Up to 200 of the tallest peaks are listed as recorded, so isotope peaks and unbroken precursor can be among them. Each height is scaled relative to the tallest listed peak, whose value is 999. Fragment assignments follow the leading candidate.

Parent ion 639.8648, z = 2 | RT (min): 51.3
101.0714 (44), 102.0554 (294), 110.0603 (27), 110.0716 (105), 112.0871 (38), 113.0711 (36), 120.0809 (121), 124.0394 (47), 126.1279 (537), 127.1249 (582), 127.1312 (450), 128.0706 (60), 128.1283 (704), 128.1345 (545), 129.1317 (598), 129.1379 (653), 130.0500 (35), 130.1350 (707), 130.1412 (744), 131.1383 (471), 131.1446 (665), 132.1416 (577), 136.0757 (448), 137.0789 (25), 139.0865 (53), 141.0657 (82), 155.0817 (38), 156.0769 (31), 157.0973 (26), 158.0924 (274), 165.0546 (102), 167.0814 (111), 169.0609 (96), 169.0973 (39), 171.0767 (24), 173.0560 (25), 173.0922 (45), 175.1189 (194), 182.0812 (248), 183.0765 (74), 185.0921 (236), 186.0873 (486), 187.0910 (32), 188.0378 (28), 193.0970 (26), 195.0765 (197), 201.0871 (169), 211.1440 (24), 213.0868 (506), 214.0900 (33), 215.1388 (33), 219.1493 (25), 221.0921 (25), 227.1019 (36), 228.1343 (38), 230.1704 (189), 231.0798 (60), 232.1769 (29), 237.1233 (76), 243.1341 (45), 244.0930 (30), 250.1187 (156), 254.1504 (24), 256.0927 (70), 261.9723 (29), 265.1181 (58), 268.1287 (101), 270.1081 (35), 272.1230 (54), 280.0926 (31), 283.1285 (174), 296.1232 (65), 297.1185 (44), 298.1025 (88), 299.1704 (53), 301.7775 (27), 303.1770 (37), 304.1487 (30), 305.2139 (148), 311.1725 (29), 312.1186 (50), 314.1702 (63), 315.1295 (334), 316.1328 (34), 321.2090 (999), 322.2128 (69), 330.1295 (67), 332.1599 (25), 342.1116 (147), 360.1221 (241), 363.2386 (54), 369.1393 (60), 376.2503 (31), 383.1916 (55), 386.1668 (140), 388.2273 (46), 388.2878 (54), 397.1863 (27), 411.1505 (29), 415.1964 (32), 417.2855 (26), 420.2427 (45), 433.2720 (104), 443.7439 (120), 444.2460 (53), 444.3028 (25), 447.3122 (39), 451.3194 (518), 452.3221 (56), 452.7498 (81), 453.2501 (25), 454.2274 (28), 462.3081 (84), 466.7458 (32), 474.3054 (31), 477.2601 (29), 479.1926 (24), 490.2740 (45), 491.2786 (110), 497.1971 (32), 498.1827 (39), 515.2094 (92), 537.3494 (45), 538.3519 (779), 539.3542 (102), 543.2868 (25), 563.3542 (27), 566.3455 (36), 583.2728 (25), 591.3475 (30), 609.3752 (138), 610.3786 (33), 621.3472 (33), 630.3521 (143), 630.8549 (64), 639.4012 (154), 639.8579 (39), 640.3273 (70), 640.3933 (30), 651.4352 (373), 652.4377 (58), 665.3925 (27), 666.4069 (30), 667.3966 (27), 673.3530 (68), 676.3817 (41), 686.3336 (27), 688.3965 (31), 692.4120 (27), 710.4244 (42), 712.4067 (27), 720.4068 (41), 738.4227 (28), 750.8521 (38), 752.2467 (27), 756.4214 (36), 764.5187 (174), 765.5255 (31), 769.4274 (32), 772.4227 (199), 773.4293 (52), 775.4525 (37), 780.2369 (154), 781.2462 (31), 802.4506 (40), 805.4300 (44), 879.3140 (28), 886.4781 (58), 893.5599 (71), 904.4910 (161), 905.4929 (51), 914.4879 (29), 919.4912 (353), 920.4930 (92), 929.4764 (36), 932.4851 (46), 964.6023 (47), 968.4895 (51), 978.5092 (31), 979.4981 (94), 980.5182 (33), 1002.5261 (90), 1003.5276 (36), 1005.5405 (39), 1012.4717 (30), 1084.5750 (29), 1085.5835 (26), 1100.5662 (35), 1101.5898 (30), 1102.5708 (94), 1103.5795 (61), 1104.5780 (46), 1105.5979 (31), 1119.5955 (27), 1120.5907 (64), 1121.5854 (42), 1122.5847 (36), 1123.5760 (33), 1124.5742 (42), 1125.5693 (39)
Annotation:
451.32	y(1) +K(+304.21)
538.35	y(2) +S
651.44	y(3) +L
764.52	y(4) +L
893.56	y(5) +E
964.60	y(6) +A
186.09	b(2) +NA
315.13	b(3) +E
386.17	b(4) +A
515.21	b(5) +E
169.06	b(2)-NH3
297.12	b(3)-H2O
298.10	b(3)-NH3
369.14	b(4)-NH3
497.20	b(5)-H2O
498.18	b(5)-NH3
158.09	a(2)
272.12	internal-AEA
312.12	internal-EAE-H2O
314.17	internal-AEL
330.13	internal-EAE
102.06	E immonium
305.21	cleaved tag
126.13	tag reporter
127.12	tag reporter
127.13	tag reporter
128.13	tag reporter
128.13	tag reporter
129.13	tag reporter
129.14	tag reporter
130.14	tag reporter
130.14	tag reporter
131.14	tag reporter
131.14	tag reporter
132.14	tag reporter
187.09	b(2) isotope
316.13	b(3) isotope
452.32	y(1) isotope
539.35	y(2) isotope
652.44	y(3) isotope
765.53	y(4) isotope
Candidate peptides: {"NAEAELLSK(+304.21)": 0.99}
Chemical formula: C49[13C]7H96N12[15N]2O19 | Precursor mass error: -0.1 ppm | Explained intensity: 51% | Bond coverage: 7 of 8 | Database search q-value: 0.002 | Order not fixed by the main ion series: N1-A2

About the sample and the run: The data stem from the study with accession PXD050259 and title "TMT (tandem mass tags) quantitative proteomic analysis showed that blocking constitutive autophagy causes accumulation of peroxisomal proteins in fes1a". Organism(s): Arabidopsis thaliana. The study asks how autophagy contributes to acquired thermotolerance in Arabidopsis lacking the HSP70 co-chaperone FES1a. atg7 and atg7 fes1a seedlings were heat-acclimated, exposed to lethal heat stress and allowed to recover for 24 h, with unstressed seedlings as controls, in three biological replicates. Proteomes were compared by TMT quantitative proteomics. Sample conditions: material: seedlings; medium: MS solid medium. The sample was digested using trypsin. Acquisition: HCD on Q Exactive HF.